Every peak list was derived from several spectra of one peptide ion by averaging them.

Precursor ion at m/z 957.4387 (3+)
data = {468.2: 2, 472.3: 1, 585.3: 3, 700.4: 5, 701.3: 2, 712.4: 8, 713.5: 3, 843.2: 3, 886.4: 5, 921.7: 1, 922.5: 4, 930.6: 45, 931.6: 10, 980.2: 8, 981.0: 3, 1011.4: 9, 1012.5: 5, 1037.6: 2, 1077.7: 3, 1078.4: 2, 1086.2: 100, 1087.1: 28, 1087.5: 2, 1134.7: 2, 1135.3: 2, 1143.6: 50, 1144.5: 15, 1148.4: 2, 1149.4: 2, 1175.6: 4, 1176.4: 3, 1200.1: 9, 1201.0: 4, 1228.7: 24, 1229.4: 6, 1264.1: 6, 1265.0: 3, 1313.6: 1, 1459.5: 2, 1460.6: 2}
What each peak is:
* 1086.2 = y18++
* 1143.6 = y19++
* 930.6 = y15++
* 1228.7 = y21++
* 1011.4 = b10+
* 1200.1 = y20++
* 712.4 = y6+
* 980.2 = y16++
* 1264.1 = y22++
* 886.4 = y23+++
* 1012.5 = b10+ M+1
* 700.4 = b7+
* 1175.6 = y10+
* 843.2 = y22+++
* 585.3 = b6+
* 713.5 = y6+ M+1
* 1176.4 = y10+ M+1
* 1037.6 = y17++
* 1078.4 = y9+
* 1134.7 = y19-H2O++
* 701.3 = b7+ M+1
* 472.3 = b5+
Candidate: DVEAGLDPDVPYNYFPHNDPQNTPR
Posterior probability: 90%
Other contenders: none found
Elemental formula: C127H180N34O43
Calculated monoisotopic mass: 2869.2944 Da
Cleavages seen: 12 of 24
Protein match: Homoserine O-succinyltransferase (metAS, P07623)
Protein positions: 250-274
Taxon: Escherichia coli

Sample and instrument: The sample under study is from Escherichia coli. The data were collected using CID fragmentation. Fragment m/z values are accurate only to about 0.5.